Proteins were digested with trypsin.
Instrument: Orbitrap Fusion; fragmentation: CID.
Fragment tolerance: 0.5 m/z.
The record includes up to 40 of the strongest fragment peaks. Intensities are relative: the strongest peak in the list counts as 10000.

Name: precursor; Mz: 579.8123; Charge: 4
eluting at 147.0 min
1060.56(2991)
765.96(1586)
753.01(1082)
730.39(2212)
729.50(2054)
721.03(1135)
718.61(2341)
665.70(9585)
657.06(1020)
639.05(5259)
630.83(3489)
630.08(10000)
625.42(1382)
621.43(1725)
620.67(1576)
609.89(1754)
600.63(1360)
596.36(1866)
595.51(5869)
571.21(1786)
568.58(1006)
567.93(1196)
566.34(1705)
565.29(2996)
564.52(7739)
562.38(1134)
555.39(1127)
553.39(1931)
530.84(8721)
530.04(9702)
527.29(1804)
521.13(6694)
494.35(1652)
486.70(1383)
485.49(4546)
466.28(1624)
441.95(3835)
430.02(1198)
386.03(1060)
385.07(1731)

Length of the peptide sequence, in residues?
It contains 17 residues.

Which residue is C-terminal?
Lysine (K)

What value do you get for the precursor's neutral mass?
The neutral mass is 2315.220 Da, from (m/z − 1.00728) × 4.

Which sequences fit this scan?
(+229.16)-DISAIEEAMSASLQQHK(+229.16)
Reliability: high, 99%
Alternatives: none

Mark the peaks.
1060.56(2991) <unknown>
765.96(1586) <unknown>
753.01(1082) <unknown>
730.39(2212) <unknown>
729.50(2054) <b5>
721.03(1135) <y11-H2O^2>
718.61(2341) <unknown>
665.70(9585) <y10^2>
657.06(1020) <unknown>
639.05(5259) <b10^2>
630.83(3489) <unknown>
630.08(10000) <y9^2>
625.42(1382) <unknown>
621.43(1725) <unknown>
620.67(1576) <unknown>
609.89(1754) <unknown>
600.63(1360) <unknown>
596.36(1866) <unknown>
595.51(5869) <b9^2>
571.21(1786) <unknown>
568.58(1006) <unknown>
567.93(1196) <y13^3>
566.34(1705) <unknown>
565.29(2996) <unknown>
564.52(7739) <y8^2>
562.38(1134) <unknown>
555.39(1127) <unknown>
553.39(1931) <unknown>
530.84(8721) <unknown>
530.04(9702) <b8^2 or y12^3>
527.29(1804) <b3-H2O>
521.13(6694) <y7^2 or b8-H2O^2>
494.35(1652) <unknown>
486.70(1383) <unknown>
485.49(4546) <y6^2>
466.28(1624) <unknown>
441.95(3835) <y5^2>
430.02(1198) <unknown>
386.03(1060) <unknown>
385.07(1731) <unknown>

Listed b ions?
b5, b9 and b10.

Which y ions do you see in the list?
y5, y6, y8, y9, y10 and y13.

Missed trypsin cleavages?
No missed sites.